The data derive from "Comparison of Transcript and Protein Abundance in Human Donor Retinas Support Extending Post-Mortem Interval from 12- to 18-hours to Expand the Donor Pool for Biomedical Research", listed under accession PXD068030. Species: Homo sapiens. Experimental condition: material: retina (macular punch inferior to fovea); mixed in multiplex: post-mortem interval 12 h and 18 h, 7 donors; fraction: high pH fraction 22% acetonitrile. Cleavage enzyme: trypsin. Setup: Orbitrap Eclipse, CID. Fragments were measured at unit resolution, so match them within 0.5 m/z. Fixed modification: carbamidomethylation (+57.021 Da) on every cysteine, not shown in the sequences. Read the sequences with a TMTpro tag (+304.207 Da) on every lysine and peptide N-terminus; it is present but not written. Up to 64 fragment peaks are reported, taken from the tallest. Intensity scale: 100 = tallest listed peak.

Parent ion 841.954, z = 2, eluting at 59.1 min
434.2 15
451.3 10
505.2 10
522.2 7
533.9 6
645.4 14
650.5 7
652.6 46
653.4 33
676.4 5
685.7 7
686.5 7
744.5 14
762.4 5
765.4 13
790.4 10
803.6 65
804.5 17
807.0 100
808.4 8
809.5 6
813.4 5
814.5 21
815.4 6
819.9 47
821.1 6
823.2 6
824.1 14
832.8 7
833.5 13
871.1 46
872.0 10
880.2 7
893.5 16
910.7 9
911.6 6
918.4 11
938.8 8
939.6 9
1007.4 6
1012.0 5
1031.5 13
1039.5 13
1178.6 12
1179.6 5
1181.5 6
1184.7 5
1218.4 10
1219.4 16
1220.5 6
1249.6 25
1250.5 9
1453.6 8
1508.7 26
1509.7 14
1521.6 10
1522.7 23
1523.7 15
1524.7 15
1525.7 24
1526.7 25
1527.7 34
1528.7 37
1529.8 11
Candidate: EAFLQNSSVLDR
Match probability: 99%
Also possible: none
Modifications: only the fixed ones | Elemental formula: C67[13C]7H120N18[15N]2O24 | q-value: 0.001 | Protein's organism: Homo sapiens | Residues whose order the peaks leave open: V9-D11
Peaks accounted for: [(1508.7, "b11"), (1249.6, "y11"), (893.5, "b5"), (434.2, "b1"), (1509.7, "b11 isotope"), (765.4, "b4"), (1031.5, "y9"), (1178.6, "y10"), (918.4, "y8"), (505.2, "b2"), (790.4, "y7"), (1250.5, "y11 isotope"), (1007.4, "b6"), (1181.5, "b8"), (676.4, "y6"), (1179.6, "y10 isotope")]